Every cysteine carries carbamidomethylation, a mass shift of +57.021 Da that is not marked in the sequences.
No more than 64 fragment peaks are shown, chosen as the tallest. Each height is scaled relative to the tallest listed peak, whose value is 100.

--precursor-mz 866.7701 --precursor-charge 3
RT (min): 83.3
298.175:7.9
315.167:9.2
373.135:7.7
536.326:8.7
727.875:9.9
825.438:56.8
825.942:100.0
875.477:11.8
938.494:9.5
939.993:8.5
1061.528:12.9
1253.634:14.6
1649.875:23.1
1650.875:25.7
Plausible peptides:
1. LSNYDQEVPVTVTVDQHHFTIR: 60%
Neutral mass: 2597.288 Da
Annotation: 298.175 internal PVT, 315.167 b(3), 373.135 internal DQE, 536.326 y(4), 825.438 y(14)^2+, 825.942 y(14)^2+ iso1, 938.494 y(7), 1253.634 y(10), 1649.875 y(14), 1650.875 y(14) iso1

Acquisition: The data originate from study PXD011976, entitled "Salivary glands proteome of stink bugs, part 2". The sample derives from Nezara viridula. Recorded for this sample: material: salivary glands; sex and stage: mature female; extract: soluble protein extract, trypsin digest. Proteins were digested with trypsin. Run on Q Exactive Plus.